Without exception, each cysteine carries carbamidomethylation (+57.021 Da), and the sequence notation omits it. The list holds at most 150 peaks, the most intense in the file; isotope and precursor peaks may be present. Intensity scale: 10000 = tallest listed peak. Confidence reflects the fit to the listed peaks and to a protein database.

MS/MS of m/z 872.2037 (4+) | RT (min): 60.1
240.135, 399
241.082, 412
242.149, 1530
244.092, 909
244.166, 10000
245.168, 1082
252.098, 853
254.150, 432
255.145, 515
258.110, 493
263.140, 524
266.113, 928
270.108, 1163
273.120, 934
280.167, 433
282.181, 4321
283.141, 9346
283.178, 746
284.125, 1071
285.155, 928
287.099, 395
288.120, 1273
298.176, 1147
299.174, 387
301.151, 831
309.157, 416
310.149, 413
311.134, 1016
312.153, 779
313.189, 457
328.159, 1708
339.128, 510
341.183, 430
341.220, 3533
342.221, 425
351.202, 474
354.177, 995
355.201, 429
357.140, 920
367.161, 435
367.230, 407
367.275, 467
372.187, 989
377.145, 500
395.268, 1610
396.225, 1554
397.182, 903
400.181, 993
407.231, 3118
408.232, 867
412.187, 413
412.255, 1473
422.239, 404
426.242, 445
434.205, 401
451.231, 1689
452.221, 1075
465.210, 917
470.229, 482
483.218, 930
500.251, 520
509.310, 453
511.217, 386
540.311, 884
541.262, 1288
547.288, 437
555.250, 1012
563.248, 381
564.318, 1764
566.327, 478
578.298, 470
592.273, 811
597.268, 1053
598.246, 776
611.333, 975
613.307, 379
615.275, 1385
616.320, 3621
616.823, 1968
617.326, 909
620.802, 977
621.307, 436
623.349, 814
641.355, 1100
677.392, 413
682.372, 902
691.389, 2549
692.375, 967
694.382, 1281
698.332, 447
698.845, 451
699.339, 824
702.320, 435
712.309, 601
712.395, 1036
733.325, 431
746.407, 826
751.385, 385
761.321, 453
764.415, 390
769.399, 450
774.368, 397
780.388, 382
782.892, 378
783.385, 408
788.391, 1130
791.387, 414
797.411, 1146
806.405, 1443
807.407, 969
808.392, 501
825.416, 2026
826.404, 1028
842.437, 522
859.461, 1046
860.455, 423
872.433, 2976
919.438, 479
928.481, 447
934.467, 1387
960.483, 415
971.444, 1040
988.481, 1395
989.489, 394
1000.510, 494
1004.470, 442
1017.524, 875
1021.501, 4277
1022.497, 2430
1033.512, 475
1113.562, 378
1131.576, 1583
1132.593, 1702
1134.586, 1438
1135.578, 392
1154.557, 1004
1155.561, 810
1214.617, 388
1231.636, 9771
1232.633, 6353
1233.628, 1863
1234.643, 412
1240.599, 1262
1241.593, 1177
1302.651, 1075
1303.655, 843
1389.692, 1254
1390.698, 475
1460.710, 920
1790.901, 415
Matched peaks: y2+ (244.166); y3+ (407.231); y6+ (691.389); y7+ (806.405); y8+ (934.467); y9+ (1021.501); y10+ (1134.586); y11+ (1231.636); y11++ (616.320); y12+ (1302.651); y13+ (1389.692); y14+ (1460.710); b3+ (341.220); b4+ (412.255); b5+ (540.311); b6+ (641.355); b7+ (712.395); b8+ (859.461); b10+ (1017.524); b11+ (1131.576); y7-H2O+ (788.391); y9-NH3+ (1004.470); y11-NH3+ (1214.617); b6-H2O+ (623.349); b7-H2O+ (694.382); b8-NH3+ (842.437); b9-H2O+ (928.481); b10-NH3+ (1000.510); b11-H2O+ (1113.562); internal IQ (242.149); internal QD (244.092); internal SEA-H2O (270.108); internal SAN (273.120); internal PIS-H2O (280.167); internal PAI (282.181); internal ANP (283.141); internal GNL (285.155); internal DGN (287.099); internal SEA (288.120); internal PIS (298.176); internal AQT (301.151); internal IQA (313.189); internal QAQ (328.159); internal ANPA (354.177); internal AQTA (372.187); internal PAIL (395.268); internal NPAI (396.225); internal NPAN (397.182); internal DGNL (400.181); internal PANPA (451.231); internal PISQD (541.262); internal PANPAI (564.318); y2+ M+1 (245.168); b3+ M+1 (342.221); y3+ M+1 (408.232); y11++ M+1 (616.823); y11++ M+2 (617.326); y7+ M+1 (807.407); y9+ M+1 (1022.497); y11+ M+1 (1232.633); y11+ M+2 (1233.628); y12+ M+1 (1303.655); y13+ M+1 (1390.698)
Sequences that fit:
1. VIQAQTAFSANPANPAILSEASAPISQDGNLYPK with an M+2 precursor (80%)
2. VIQAQTAFSANPAN(deam)PAILSEASAPISQDGNLYPK with an M+1 precursor (15%)
From protein: PDZ domain-containing protein (SDCBP, A0ABI7WBG1)
Measured neutral mass: 3484.786 Da (M+2 peak)

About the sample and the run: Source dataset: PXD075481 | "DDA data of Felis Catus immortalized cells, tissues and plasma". Organism: Felis catus. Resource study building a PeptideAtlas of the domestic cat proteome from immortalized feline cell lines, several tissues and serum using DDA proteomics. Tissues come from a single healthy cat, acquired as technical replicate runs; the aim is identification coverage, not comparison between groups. The sample: material: brain tissue; health: healthy. Enzyme: trypsin. MS2 spectra: HCD, acquired on Q Exactive HF.